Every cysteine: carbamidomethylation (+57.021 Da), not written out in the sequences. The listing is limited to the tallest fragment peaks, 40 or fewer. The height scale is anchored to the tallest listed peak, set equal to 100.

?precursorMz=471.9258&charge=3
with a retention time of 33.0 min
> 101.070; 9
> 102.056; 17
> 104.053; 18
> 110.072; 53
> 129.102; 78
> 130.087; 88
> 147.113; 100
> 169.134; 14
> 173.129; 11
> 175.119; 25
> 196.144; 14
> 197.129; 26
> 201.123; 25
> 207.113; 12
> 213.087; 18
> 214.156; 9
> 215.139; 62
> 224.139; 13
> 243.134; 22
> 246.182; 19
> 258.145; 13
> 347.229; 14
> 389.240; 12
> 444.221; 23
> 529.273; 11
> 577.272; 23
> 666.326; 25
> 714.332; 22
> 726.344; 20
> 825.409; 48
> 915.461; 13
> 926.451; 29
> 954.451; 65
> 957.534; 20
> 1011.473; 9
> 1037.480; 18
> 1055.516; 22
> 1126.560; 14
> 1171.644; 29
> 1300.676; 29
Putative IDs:
1. IEVDRPEIDTVK (high)
Modified residues: none
Monoisotopic mass: 1412.7511 Da
Cleavages seen: 6 of 11
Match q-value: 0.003
Source protein: Antigen p83/100 (TPE_2735, S5ZR96)
Residues: 22-33
Neutral mass: 1412.756 Da
Residues the ladder does not order: V3-D4, R5-D9
Ions assigned: 102.056 -> immonium E, 129.102 -> y1-H2O, 130.087 -> y1-NH3, 147.113 -> y1, 215.139 -> a2, 243.134 -> b2, 246.182 -> y2, 347.229 -> y3, 957.534 -> y8, 1171.644 -> y10, 1300.676 -> y11

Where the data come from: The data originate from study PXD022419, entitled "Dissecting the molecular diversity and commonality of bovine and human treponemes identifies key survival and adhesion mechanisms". The sample: organism: Treponema pedis; material: cell pellet. Proteins were proteolysed with trypsin. Analysis was carried out on Q Exactive.